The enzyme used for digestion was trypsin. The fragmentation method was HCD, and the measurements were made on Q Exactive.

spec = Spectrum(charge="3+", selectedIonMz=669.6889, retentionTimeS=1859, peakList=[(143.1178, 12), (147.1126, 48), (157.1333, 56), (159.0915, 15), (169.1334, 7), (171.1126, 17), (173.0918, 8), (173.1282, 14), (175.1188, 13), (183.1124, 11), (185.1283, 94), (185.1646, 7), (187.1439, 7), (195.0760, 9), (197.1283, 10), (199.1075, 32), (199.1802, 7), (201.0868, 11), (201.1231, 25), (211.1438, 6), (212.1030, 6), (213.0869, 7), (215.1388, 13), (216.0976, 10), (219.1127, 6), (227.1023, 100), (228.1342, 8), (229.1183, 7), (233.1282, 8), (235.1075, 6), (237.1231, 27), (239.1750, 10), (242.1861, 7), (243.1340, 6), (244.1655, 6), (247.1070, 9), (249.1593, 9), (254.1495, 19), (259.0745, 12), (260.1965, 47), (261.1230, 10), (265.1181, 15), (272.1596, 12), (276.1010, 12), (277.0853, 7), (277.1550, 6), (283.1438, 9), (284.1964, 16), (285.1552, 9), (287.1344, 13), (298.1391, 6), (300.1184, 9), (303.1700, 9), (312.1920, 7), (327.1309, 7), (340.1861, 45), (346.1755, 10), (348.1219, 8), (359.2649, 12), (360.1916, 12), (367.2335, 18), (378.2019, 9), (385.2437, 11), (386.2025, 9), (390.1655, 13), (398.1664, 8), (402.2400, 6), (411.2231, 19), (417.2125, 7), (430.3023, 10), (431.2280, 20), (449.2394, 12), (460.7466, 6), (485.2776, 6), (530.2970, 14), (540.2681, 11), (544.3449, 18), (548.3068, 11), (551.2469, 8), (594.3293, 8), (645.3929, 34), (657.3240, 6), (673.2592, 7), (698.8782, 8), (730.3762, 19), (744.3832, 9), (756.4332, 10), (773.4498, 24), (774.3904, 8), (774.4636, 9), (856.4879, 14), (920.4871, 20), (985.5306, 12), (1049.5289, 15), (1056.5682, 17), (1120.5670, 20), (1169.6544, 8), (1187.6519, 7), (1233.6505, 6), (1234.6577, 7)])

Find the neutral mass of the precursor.
Take the m/z, subtract 1.00728, multiply what remains by 3, and you get 2006.045 Da.

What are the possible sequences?
LAVTYPEIAEM(+15.99)QTNAVIK, probability 0.99

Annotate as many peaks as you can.
147.11 -> y(1); 157.13 -> a(2); 185.13 -> b(2); 242.19 -> y(2)-H2O; 254.15 -> int(AVT-H2O); 260.20 -> y(2); 272.16 -> int(AVT); 284.20 -> b(3); 285.16 -> int(NAV); 287.13 -> int(TNA); 340.19 -> int(PEI); 348.12 -> int(AEM(+15.99)); 359.26 -> y(3); 367.23 -> b(4)-H2O; 385.24 -> b(4); 386.20 -> int(TNAV); 390.17 -> int(YPE); 411.22 -> int(PEIA); 430.30 -> y(4); 460.75 -> y(8)++; 530.30 -> b(5)-H2O; 540.27 -> int(PEIAE); 544.34 -> y(5); 548.31 -> b(5); 645.39 -> y(6); 730.38 -> y(13)++; 773.45 -> y(7); 856.49 -> y(8)-CH4SO; 920.49 -> y(8); 985.53 -> y(9)-CH4SO; 1049.53 -> y(9); 1056.57 -> y(10)-CH4SO; 1120.57 -> y(10); 1169.65 -> y(11)-CH4SO; 1233.65 -> y(11); 1234.66 -> y(11) M+1

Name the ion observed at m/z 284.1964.
m/z: 284.1964 | Ion: b(3) | Description: the first 3 residues (LAV), charge 1+

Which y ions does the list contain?
y1, y2, y3, y4, y5, y6, y7, y8, y9, y10, y11 and y13.

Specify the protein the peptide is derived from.
Pyruvate, phosphate dikinase (C4N25_08615, A0A329TLV4, Faecalibacterium prausnitzii), residues 681 to 698 (other genes whose proteins hold it: 1).